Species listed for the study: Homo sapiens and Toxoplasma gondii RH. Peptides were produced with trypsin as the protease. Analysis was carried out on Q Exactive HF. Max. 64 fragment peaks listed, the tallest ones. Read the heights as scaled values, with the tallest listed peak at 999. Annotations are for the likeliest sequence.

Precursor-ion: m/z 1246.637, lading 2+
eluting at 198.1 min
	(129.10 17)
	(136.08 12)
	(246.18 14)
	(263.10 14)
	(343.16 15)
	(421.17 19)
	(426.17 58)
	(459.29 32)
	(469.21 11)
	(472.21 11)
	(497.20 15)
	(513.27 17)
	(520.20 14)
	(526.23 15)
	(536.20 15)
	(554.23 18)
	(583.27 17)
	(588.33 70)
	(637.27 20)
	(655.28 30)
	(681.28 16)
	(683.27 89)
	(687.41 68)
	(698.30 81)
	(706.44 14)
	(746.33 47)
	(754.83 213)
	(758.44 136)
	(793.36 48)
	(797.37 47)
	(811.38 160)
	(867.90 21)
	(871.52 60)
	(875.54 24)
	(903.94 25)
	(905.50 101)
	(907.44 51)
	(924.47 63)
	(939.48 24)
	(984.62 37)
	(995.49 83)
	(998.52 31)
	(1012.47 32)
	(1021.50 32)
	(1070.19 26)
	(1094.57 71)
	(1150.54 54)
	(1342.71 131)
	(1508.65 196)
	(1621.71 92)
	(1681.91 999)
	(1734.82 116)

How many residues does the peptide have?
It has 22 residues.

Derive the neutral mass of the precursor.
Taking the proton mass 1.00728 off the m/z and then multiplying by 2 gives 2491.259 Da.

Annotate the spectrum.
246.18  y2
459.29  y4
588.33  y5
687.41  y6
758.44  y7
871.52  y8
984.62  y9
1342.71  y12
1681.91  y15
905.50  y16(2+)
998.52  y18(2+)
263.10  b2
426.17  b3
497.20  b4
554.23  b5
683.27  b6
1021.50  b9
1150.54  b10
1508.65  b13
754.83  b13(2+)
811.38  b14(2+)
1734.82  b15
129.10  y1-H2O
793.36  b7-H2O
746.33  b13-NH3(2+)
469.21  a4
526.23  a5
655.28  a6
343.16  int(VEN)
421.17  int(YAGE)
583.27  int(PLENE)
698.30  int(PLENED)
136.08  Y immonium

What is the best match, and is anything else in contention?
FDYAGEKPLENEDIIAVENVVK
Probability: 99%

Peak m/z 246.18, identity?
m/z 246.18 is due to y2, that is, the last 2 residues (VK), charge 1+.

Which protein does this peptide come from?
Alanine--tRNA ligase (TGVEG_219540, V4Z4M5, Toxoplasma gondii), residues 952 to 973; it is shared, with other genes numbering 1.

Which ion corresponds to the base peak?
That peak, m/z 1681.91, is y15: the last 15 residues (PLENEDIIAVENVVK), charge 1+.

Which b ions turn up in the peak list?
b2, b3, b4, b5, b6, b9, b10, b13, b14 and b15.